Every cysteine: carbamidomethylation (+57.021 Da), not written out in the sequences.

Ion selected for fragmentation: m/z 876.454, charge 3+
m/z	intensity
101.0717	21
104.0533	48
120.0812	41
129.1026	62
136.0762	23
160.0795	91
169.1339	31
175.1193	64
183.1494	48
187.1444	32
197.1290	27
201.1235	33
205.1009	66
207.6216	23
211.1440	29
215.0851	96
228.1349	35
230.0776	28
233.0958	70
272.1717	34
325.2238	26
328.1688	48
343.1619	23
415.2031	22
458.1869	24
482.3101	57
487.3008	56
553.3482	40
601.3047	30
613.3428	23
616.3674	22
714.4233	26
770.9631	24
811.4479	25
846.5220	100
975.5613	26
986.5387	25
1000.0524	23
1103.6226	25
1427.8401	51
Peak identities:
175.12 → y1 +R
272.17 → y2 +P
482.31 → y4 +PL
553.35 → y5 +A
601.30 → y10^2+
233.10 → b2 +MT
846.52 → y8-H3PO4
975.56 → y9-H3PO4
1103.62 → y10-H3PO4
616.37 → y11-H3PO4^2+
1427.84 → y13-H3PO4
714.42 → y13-H3PO4^2+
770.96 → y14-H3PO4^2+
811.45 → y14-NH3^2+
215.09 → b2-H2O
328.17 → b3-H2O
415.20 → b4-H2O
205.10 → a2
169.13 → int PV-CO
183.15 → int LP-CO
197.13 → int PV
201.12 → int LS
211.14 → int LP
228.13 → int NI
230.08 → int DN
325.22 → int PVK
343.16 → int DNI
458.19 → int DNID
101.07 → immonium Q
104.05 → immonium M
Candidate sequences:
1. MTLSVDNIDLPVKQEPLT[Phospho]APLPR [confident]
Modifications: phosphorylation on T18; Intensity explained: 75%; Precursor neutral mass: 2626.340 Da

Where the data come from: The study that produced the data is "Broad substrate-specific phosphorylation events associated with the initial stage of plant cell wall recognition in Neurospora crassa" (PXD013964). The sample was sourced from Neurospora crassa. Sample conditions: strain: FGSC 2489; genotype: wild type; medium: Vogel's salts, pre-grown on 2% sucrose; treatment: no carbon; time: 1 hour; extract: IMAC phosphopeptide enrichment. Tandem mass spectra were obtained on Q Exactive.